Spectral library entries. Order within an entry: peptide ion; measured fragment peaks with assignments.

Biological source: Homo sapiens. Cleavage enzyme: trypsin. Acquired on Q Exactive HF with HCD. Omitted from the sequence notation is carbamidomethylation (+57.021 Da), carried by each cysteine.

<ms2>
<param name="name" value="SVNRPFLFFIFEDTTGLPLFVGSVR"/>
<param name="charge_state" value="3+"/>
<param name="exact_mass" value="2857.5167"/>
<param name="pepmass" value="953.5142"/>
<mz>120.081 129.102 130.087 136.076 138.055 147.112 159.092 175.119 183.149 185.092 185.165 187.107 211.144 217.082 233.165 245.129 249.124 261.161 267.146 277.118 300.121 302.683 358.212 392.147 393.142 408.230 418.244 437.759 457.253 475.180 481.265 517.310 554.800 652.348 664.377 775.410 777.461 814.454 857.476 874.513 874.666 927.963 933.525 961.527 962.518 987.596 1044.621 1046.619 1080.589 1104.561 1108.595 1145.670 1146.654 1193.682 1221.684 1246.705 1340.720 1361.735 1368.743 1369.732 1491.735 1497.788 1612.817 1637.820</mz>
<intensity>36 13 2 7 3 2 2 8 8 3 2 2 6 3 6 2 3 7 2 9 2 2 7 7 2 2 11 3 2 2 2 7 6 2 14 2 5 6 2 100 2 2 2 15 8 9 35 2 2 2 23 12 8 12 23 7 2 8 5 5 2 2 6 2</intensity>
<label>"imm F" "" "" "" "" "" "" "y1" "LP-CO internal" "" "" "b2" "LP internal" "DT internal" "FL-CO internal" "PF internal" "FE-CO internal" "FL internal" "" "FE internal" "" "" "PFL internal" "FED internal" "" "FLF internal" "y4" "y8 2+" "b4" "" "b8 2+" "y5" "b9 2+" "PFLFF internal" "y6" "" "y7" "b7" "" "y8" "" "b16-NH3 2+" "a8" "b8" "" "y9" "y10" "" "" "" "b9" "y11" "" "a10" "b10" "y12" "" "y13" "b11" "" "" "b12" "b13" ""</label>
</ms2>
P(correct): 99%